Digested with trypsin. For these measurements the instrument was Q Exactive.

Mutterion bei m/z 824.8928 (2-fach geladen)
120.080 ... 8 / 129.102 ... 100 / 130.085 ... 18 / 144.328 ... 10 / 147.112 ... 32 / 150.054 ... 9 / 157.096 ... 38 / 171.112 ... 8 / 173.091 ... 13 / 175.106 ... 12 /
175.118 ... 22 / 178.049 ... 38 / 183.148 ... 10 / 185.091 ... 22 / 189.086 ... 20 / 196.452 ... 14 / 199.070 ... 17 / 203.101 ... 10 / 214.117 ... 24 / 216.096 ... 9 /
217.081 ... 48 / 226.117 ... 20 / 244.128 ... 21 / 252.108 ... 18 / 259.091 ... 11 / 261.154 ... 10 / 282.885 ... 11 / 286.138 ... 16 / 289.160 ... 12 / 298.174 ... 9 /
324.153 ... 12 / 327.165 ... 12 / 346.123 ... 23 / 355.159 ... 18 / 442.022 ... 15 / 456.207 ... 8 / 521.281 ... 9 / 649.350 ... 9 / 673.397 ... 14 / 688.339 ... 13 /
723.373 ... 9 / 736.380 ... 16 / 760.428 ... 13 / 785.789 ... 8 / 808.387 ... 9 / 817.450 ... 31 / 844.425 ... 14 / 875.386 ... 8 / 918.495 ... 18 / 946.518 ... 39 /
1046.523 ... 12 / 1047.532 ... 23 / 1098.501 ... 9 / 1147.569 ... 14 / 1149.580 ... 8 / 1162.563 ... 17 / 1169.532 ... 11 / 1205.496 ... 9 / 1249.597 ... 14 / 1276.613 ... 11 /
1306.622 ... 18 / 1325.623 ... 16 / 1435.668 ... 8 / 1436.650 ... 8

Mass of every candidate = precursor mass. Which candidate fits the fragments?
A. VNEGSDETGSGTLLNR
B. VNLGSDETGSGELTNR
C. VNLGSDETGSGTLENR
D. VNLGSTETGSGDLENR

The peptide is VNEGSDETGSGTLLNR (A).

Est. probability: 99%
Peaks accounted for:
y1 175.118
b2 214.117
y2 289.160
y6 673.397
y7 760.428
y8 817.450
y9 918.495
y10 1047.532
y11 1162.563
y12 1249.597
y13 1306.622
y14 1435.668